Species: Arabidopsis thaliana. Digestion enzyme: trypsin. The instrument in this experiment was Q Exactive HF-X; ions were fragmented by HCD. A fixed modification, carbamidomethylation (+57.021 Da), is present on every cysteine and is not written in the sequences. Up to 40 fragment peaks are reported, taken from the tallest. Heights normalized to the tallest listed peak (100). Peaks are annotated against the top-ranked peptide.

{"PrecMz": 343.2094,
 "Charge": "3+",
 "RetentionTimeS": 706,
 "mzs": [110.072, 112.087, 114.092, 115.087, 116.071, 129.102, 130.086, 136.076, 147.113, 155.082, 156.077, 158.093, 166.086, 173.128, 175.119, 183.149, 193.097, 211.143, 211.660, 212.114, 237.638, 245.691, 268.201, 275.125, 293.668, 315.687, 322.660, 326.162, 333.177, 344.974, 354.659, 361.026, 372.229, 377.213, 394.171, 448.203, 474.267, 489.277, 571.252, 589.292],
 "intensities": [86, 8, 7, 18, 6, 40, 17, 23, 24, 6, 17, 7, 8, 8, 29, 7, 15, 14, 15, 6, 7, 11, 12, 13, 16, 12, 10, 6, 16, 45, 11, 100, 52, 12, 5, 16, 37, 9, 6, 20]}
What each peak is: 129.102 [b2^2]; 130.086 [y1-17]; 147.113 [y1]; 333.177 [y3]; 377.213 [y7-18^2]; 448.203 [y4]
Peptide: KKPLLDGEK [95%]
Mods: none | Molecular formula: C46H82N12O14 | Precursor error: -0.9 ppm | Explained intensity: 16% | Backbone bonds with an ion: 4 of 8 | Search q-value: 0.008 | Observed mass: 1026.606 Da